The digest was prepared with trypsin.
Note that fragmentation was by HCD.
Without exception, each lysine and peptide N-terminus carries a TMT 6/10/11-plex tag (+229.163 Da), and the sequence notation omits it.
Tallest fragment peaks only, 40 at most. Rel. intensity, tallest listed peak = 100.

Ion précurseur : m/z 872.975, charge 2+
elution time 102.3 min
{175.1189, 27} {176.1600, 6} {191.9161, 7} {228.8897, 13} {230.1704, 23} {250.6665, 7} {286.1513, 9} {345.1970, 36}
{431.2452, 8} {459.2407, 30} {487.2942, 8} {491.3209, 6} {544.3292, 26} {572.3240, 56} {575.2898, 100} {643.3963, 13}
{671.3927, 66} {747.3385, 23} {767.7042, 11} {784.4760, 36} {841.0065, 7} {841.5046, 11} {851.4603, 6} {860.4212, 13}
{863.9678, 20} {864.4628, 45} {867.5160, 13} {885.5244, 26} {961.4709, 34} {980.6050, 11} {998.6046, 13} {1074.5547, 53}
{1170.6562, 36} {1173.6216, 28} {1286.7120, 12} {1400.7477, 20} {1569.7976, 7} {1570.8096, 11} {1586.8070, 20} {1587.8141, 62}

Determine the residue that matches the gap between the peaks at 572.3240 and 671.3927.
It works out to 99.0687, which fits valine (V) (residue mass 99.0684).

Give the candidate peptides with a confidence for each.
1. DNLVLTIGDSNAQR - 99%

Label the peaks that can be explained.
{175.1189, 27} [y1] {176.1600, 6} [?] {191.9161, 7} [?] {228.8897, 13} [?] {230.1704, 23} [tag ion] {250.6665, 7} [?] {286.1513, 9} [y2-NH3] {345.1970, 36} [b1]
{431.2452, 8} [a2] {459.2407, 30} [b2] {487.2942, 8} [?] {491.3209, 6} [?] {544.3292, 26} [a3] {572.3240, 56} [b3] {575.2898, 100} [y5] {643.3963, 13} [a4]
{671.3927, 66} [b4] {747.3385, 23} [y7] {767.7042, 11} [?] {784.4760, 36} [b5] {841.0065, 7} [?] {841.5046, 11} [?] {851.4603, 6} [?] {860.4212, 13} [y8]
{863.9678, 20} [precursor-H2O++] {864.4628, 45} [precursor-NH3++] {867.5160, 13} [b6-H2O] {885.5244, 26} [b6] {961.4709, 34} [y9] {980.6050, 11} [b7-H2O] {998.6046, 13} [b7] {1074.5547, 53} [y10]
{1170.6562, 36} [b9] {1173.6216, 28} [y11] {1286.7120, 12} [y12] {1400.7477, 20} [y13] {1569.7976, 7} [?] {1570.8096, 11} [?] {1586.8070, 20} [?] {1587.8141, 62} [?]

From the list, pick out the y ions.
y1, y5, y7, y8, y9, y10, y11, y12 and y13.

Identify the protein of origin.
Probable succinyl-diaminopimelate desuccinylase (E6L36_05610, A0A7X2J5C3), residues 66 to 79.

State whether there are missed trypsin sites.
Count: 0.